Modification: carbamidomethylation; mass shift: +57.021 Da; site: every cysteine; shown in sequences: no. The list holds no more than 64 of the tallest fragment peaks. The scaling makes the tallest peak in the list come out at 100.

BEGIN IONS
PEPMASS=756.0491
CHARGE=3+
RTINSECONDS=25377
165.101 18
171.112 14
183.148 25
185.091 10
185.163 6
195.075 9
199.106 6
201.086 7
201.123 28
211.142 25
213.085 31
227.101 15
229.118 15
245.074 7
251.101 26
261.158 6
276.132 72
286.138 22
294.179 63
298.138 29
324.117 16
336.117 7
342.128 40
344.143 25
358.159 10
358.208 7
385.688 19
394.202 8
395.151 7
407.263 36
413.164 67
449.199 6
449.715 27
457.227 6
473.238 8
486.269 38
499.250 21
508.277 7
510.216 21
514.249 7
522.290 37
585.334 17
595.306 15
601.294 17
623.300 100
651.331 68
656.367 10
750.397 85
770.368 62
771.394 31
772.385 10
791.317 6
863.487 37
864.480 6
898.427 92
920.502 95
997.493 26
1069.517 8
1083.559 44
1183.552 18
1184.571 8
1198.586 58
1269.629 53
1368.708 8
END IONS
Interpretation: DPEAPIFQVADYGLVEDLFK
Probability: 98%
Could also be: none close
Formula: C106H156N22O33
Precursor error: +2.2 ppm
Observed mass: 2265.125 Da
Residues whose order the peaks leave open: D1-P2, F19-K20
Fragment assignments:
internal-VA 171.112
internal-PI-28 183.148
a2 185.091
b2-18 195.075
internal-PE-28 199.106
internal-EA 201.086
internal-VE-28 201.123
internal-PI 211.142
b2 213.085
internal-PE 227.101
internal-VE 229.118
internal-ED 245.074
internal-IF 261.158
internal-FQ 276.132
internal-VAD 286.138
y2 294.179
internal-PEA 298.138
b3-18 324.117
internal-DYG 336.117
b3 342.128
internal-VED 344.143
internal-EDL 358.159
internal-PIF 358.208
b4-18 395.151
y3 407.263
b4 413.164
internal-VADY 449.199
internal-LVED 457.227
internal-PIFQ 486.269
internal-PEAPI 508.277
b5 510.216
y4 522.290
internal-PIFQV 585.334
a6 595.306
b6 623.300
y5 651.331
y6 750.397
b7 770.368
y7 863.487
b8 898.427
y8 920.502
b9 997.493
y9 1083.559
b11 1183.552
y10 1198.586
y11 1269.629
y12 1368.708

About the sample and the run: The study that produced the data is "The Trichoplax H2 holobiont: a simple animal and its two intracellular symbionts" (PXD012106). Source species: Trichoplax sp. H2. Protease: trypsin. Instrument: Q Exactive; fragmentation: HCD.